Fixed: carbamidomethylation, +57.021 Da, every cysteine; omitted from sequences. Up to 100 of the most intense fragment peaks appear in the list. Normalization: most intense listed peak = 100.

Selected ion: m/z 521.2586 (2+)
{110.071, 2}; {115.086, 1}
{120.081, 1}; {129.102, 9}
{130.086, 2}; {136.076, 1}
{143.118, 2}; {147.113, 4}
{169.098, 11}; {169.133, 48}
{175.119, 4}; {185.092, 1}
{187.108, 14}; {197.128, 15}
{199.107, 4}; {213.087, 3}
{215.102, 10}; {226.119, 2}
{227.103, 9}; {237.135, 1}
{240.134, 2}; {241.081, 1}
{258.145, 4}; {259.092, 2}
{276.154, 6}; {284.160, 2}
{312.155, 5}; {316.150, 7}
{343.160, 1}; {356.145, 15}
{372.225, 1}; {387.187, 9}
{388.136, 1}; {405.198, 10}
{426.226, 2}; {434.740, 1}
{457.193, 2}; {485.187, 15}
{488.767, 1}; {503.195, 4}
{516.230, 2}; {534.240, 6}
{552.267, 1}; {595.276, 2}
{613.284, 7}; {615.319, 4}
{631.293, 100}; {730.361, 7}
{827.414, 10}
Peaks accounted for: {"129.102": "y1-H2O+", "130.086": "y1-NH3+", "147.113": "y1+", "169.133": "internal PV-CO", "185.092": "internal DP-CO", "187.108": "a2+", "197.128": "internal PV", "199.107": "internal PE-CO", "213.087": "internal DP", "215.102": "b2+", "227.103": "internal PE", "241.081": "internal EE-H2O", "258.145": "y2-H2O+", "259.092": "internal EE", "276.154": "y2+", "284.160": "a3+", "312.155": "b3+", "316.150": "y5++", "356.145": "internal PEE", "387.187": "y3-H2O+", "388.136": "internal EEE", "405.198": "y3+", "485.187": "internal PEEE", "516.230": "y4-H2O+", "534.240": "y4+", "552.267": "internal PVPEE", "613.284": "y5-H2O+", "631.293": "y5+", "730.361": "y6+", "827.414": "y7+"}
Potential peptides:
- VDPVPEEEK, probability 99%
Modifications: none | Chemical formula: C45H72N10O18 | Calculated mass: 1040.5026 Da | Share of listed intensity explained: 88% | Bonds covered: 7 of 8 | Precursor neutral mass: 1040.503 Da

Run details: Recorded for this sample: run type: standard. Fragmentation method: HCD. The sample consists of synthetic peptides.